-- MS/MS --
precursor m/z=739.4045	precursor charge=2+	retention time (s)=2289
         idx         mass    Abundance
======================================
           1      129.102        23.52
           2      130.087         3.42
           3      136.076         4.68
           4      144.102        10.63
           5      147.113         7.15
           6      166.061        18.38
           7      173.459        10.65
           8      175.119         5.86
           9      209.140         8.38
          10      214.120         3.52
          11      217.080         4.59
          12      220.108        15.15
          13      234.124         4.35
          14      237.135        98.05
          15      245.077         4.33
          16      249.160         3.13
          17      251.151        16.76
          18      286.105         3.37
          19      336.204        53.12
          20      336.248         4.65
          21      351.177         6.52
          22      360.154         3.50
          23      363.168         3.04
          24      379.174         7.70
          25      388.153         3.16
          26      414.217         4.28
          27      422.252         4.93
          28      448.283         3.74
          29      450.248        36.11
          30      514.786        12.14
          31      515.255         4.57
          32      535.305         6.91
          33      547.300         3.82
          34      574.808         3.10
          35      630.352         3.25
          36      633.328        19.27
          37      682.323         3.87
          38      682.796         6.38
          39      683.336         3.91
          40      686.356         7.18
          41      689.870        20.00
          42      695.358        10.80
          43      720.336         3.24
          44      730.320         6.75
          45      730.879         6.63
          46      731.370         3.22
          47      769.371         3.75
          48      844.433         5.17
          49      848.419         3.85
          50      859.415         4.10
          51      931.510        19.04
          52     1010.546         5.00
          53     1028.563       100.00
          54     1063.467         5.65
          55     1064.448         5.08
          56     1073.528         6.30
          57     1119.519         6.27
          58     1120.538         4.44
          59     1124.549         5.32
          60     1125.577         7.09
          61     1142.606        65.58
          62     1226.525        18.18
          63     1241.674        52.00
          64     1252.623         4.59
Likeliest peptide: VHVNPPAEVSTSLK
Estimated probability: 99%
Calculated mass: 1476.7936 Da; Precursor error: +0.5 ppm; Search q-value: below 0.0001; Protein: Alpha-1,3-mannosyl-glycoprotein 4-beta-N-acetylglucosaminyltransferase A (Mgat4a, Q812G0); Residues: 388-401; Organism: Mus musculus; Precursor neutral mass: 1476.794 Da
Assignments: y1-H2O 129.102 | y1-NH3 130.087 | y1 147.113 | a2 209.140 | VN internal 214.120 | b2 237.135 | b3 336.204 | HVN internal 351.177 | a4 422.252 | b4 450.248 | y10 2+ 514.786 | y5 535.305 | b5 547.300 | y13 2+ 689.870 | b8 844.433 | y9 931.510 | y10-H2O 1010.546 | y10 1028.563 | y11-NH3 1125.577 | y11 1142.606 | y12 1241.674

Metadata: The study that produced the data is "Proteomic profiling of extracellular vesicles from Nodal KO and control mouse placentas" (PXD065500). Sample organism: Mus musculus. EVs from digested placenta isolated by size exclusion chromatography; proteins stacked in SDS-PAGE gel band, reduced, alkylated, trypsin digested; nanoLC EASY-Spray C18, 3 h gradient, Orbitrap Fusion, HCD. The sample: material: placental extracellular vesicles; time: embryonic day 10.5; extract: size exclusion chromatography EVs, gel band. enzyme=trypsin. The mass spectrometer used for acquisition was Orbitrap Fusion.